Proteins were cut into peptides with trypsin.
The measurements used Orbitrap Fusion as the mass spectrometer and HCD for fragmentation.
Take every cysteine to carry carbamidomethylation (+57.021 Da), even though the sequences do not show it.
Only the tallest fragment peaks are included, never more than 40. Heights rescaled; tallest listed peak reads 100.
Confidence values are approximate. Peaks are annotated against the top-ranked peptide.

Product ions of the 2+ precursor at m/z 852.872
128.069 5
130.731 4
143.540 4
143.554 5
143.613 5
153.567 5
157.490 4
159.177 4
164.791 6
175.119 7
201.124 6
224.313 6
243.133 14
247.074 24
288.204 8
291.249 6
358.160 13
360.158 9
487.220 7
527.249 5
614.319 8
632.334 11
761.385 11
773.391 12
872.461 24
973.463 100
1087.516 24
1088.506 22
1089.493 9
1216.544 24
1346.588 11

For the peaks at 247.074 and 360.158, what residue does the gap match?
The separation is 113.084, consistent with leucine or isoleucine (L/I) at residue mass 113.084.

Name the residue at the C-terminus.
R (arginine).

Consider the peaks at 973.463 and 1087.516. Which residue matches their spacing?
With a residue mass of 114.043, asparagine (N) matches the gap of 114.053.

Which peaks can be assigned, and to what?
  175.12 y1+
  288.20 y2+
  632.33 y5+
  761.39 y6+
  973.46 y8+
  1087.52 y9+
  1216.54 y10+
  247.07 b2+
  360.16 b3+
  614.32 y5-H2O+
  243.13 int. LE
  358.16 int. DLE

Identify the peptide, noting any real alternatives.
* MDLEENPDEQSEIR - 0.99

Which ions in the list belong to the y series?
y1, y2, y5, y6, y8, y9 and y10.

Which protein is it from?
Zinc finger and BTB domain-containing protein 1 (ZBTB1, Q9Y2K1), residues 488 to 501.

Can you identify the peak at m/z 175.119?
That peak, m/z 175.119, is y1+: the last residue (R), charge 1+.

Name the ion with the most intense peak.
The ion y8+ accounts for m/z 973.463: the last 8 residues (PDEQSEIR), charge 1+.